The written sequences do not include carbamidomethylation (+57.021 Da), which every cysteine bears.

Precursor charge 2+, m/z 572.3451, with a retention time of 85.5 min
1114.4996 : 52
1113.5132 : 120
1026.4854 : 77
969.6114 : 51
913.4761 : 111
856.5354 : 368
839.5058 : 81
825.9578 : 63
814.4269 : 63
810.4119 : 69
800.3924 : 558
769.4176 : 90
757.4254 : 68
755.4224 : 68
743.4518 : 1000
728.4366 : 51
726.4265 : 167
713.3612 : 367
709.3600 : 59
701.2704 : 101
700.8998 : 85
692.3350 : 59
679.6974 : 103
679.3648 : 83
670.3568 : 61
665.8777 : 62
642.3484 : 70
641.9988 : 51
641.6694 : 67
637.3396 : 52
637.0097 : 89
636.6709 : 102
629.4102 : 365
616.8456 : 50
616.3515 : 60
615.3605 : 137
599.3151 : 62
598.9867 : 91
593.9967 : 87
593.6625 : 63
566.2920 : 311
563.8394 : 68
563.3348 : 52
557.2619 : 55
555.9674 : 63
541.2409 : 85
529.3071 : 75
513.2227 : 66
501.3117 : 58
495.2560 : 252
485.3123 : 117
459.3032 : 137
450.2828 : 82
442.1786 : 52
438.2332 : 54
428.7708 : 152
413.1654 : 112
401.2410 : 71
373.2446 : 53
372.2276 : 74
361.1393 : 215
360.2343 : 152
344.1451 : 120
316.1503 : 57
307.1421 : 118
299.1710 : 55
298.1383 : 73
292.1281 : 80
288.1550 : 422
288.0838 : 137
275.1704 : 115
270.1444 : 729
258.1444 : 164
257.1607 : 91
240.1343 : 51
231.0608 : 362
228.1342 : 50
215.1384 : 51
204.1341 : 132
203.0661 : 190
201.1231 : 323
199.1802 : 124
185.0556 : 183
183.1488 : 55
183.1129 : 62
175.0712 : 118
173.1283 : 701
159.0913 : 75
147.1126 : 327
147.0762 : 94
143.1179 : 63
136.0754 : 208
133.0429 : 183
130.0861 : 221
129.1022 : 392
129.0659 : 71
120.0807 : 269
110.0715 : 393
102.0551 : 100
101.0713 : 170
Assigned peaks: 147.1126 (y1+ +K), 360.2343 (y3+ +GR), 459.3032 (y4+ +V), 629.4102 (y6+ +GL), 743.4518 (y7+ +N), 372.2276 (y7++), 856.5354 (y8+ +I), 428.7708 (y8++), 969.6114 (y9+ +L), 485.3123 (y9++), 175.0712 (b2+ +SS), 288.1550 (b3+ +L), 401.2410 (b4+ +I), 129.1022 (y1-H2O+), 130.0861 (y1-NH3+), 726.4265 (y7-NH3+), 839.5058 (y8-NH3+), 270.1444 (b3-H2O+), 147.0762 (a2+), 373.2446 (a4+), 563.3348 (precursor-H2O++), 563.8394 (precursor-H2O++ 13C)
Candidate sequences:
  SSLINGLVGRK: 0.99
Chemical formula: C49H90N16O15
Monoisotopic mass: 1142.6772 Da
Precursor mass error: -1.3 ppm
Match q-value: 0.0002
Source protein: Guanine nucleotide-binding protein-like 1 (GNL1, P36915)
Taxon: Homo sapiens
Order not shown by the fragments: G6-L7, G9-R10
Further peaks fit a co-eluting peptide: DDLSFAGYQK [z=2] - 231.0608 (b2+), 275.1704 (y2+), 344.1451 (b3+), 438.2332 (y3+), 495.2560 (y4+), 566.2920 (y5+), 713.3612 (y6+), 800.3924 (y7+), 913.4761 (y8+)

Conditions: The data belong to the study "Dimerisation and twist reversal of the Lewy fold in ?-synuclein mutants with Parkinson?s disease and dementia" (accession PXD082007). Derived from Homo sapiens. Experimental condition: material: brain; extract: sarkosyl-insoluble fraction; method: label-free LC-MS/MS, Q Exactive Plus. The protease here was trypsin. Which fragmentation method? HCD.